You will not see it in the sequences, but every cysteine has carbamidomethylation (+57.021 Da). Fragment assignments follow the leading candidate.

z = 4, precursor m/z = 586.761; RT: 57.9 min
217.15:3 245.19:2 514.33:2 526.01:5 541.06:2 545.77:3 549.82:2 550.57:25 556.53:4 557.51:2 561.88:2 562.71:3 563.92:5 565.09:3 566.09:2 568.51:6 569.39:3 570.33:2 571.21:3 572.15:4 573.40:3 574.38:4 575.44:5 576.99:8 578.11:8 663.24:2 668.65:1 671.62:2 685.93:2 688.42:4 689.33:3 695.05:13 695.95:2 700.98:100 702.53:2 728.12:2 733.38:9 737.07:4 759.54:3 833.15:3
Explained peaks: y6 at 688.42; y7 at 759.54; y15++ at 833.15; y19+++ at 700.98; y20+++ at 733.38; b13++ at 737.07; a2 at 217.15; y19-H2O+++ or y19-NH3+++ at 695.05
Ranking:
#1 FPPNSHGDNDDEFIATSSTHR - 99%
Theoretical neutral mass: 2343.0152 Da
Share of listed intensity explained: 53%
Backbone bonds with an ion: 6 of 20
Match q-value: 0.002
Species: Saccharomyces cerevisiae

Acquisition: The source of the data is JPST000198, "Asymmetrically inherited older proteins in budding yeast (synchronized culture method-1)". The biological material was derived from Saccharomyces cerevisiae. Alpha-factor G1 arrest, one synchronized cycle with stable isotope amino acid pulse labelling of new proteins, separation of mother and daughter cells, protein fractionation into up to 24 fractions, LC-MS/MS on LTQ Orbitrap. The sample: material: daughter cells; treatment: alpha-factor synchronization; time: one cell cycle after G1 release; fraction: fraction 6. Enzymatic digestion was performed using trypsin. For these measurements the instrument was LTQ Orbitrap. MS2 resolution: low (0.5 m/z tolerance).